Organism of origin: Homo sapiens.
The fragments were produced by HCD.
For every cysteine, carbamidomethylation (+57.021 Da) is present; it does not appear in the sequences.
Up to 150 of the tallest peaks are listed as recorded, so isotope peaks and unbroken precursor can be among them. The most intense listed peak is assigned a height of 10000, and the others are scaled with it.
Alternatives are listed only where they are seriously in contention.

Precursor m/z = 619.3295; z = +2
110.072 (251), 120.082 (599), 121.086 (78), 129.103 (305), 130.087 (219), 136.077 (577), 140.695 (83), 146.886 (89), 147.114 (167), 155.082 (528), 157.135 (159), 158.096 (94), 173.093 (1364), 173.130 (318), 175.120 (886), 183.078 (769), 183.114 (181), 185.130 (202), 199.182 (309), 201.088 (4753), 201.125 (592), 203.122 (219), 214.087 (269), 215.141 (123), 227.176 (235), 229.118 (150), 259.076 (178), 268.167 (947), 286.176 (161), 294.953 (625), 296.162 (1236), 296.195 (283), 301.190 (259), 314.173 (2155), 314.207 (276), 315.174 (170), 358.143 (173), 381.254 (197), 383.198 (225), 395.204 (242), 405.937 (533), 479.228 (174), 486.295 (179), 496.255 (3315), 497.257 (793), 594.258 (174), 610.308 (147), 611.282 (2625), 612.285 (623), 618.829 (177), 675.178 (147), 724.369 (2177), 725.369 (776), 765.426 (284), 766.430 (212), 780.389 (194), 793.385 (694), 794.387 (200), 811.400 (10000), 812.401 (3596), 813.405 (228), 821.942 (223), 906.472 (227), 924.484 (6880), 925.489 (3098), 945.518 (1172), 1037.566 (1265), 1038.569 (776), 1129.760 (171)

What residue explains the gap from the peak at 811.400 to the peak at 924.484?
The gap amounts to 113.084; the matching residue is leucine or isoleucine (L/I) at residue mass 113.084.

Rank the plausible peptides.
{"EAILSLDTGYR": "almost certain, 99%"}

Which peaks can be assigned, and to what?
811.400 (y7) | 924.484 (y8) | 201.088 (b2) | 812.401 (y7 M+1) | 496.255 (y4) | 925.489 (y8 M+1) | 611.282 (y5) | 724.369 (y6) | 314.173 (b3) | 173.093 (a2) | 1037.566 (y9) | 296.162 (b3-H2O) | 175.120 (y1) | 497.257 (y4 M+1) | 725.369 (y6 M+1) | 1038.569 (y9 M+1) | 183.078 (b2-H2O) | 793.385 (y7-H2O) | 612.285 (y5 M+1) | 201.125 (internal-LS) | 136.077 (imm(Y)) | 173.130 (internal-LS-CO) | 199.182 (internal-IL-CO) | 314.207 (internal-ILS) | 395.204 (y3) | 227.176 (internal-IL) | 813.405 (y7 M+2) | 906.472 (y8-H2O) | 185.130 (internal-AI) | 794.387 (y7-H2O M+1) | 183.114 (internal-LS-H2O) | 479.228 (y4-NH3) | 594.258 (y5-NH3) | 315.174 (b3 M+1) | 286.176 (a3) | 157.135 (internal-AI-CO) | 229.118 (internal-LD) | 158.096 (y1-NH3)

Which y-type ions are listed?
y1, y3, y4, y5, y6, y7, y8 and y9.

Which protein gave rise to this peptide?
Ly6/PLAUR domain-containing protein 5 (LYPD5, Q6UWN5), residues 57 to 67.

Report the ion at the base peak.
At m/z 811.400: y7, corresponding to the last 7 residues (SLDTGYR), charge 1+.

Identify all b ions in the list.
b2 and b3.